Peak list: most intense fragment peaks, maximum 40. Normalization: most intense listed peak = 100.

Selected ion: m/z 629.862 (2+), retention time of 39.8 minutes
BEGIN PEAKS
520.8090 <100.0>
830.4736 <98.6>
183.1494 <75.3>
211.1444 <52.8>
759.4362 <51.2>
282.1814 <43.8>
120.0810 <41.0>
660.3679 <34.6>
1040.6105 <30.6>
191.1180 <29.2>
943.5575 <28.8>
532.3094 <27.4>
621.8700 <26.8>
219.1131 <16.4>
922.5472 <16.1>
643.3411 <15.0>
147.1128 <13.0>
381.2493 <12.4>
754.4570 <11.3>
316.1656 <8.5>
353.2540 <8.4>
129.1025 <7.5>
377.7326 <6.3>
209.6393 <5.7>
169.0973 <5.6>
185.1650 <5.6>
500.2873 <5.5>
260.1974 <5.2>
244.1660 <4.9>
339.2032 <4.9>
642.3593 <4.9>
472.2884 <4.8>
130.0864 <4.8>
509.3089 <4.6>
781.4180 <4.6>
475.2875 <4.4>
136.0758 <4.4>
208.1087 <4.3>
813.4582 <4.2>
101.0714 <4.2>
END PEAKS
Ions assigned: 101.0714 immonium Q; 120.0810 immonium F; 129.1025 y1-H2O; 130.0864 y1-NH3; 147.1128 y1; 169.0973 internal AP; 183.1494 internal PL-CO; 191.1180 a2; 211.1444 internal PL; 219.1131 b2; 260.1974 y2; 282.1814 internal APL; 316.1656 b3; 381.2493 internal PLAV; 472.2884 a5; 475.2875 y4; 500.2873 b5; 509.3089 internal PLAVQ; 520.8090 y10(2+); 532.3094 y5; 642.3593 y6-H2O; 643.3411 y6-NH3; 660.3679 y6; 759.4362 y7; 830.4736 y8; 943.5575 y9; 1040.6105 y10
Peptide call: FAPLAVQGSQLK
Confidence: 99%
Molecular formula: C58H95N15O16 | Monoisotopic mass: 1257.7081 Da | Backbone bonds with an ion: 9 of 11 | Organism: Synechocystis sp.

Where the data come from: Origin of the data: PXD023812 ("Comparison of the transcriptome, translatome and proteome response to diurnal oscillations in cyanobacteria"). The biological material was derived from Synechocystis sp. PCC 6803 substr. GT-I. The sample: strain: PCC 6803 substrain GT-I; material: cells; medium: BG-11; setting: turbidostat photobioreactor, artificial day-night light regime, 7% CO2. Protein digestion was performed with trypsin. The measurements used Q Exactive HF as the mass spectrometer and HCD for fragmentation.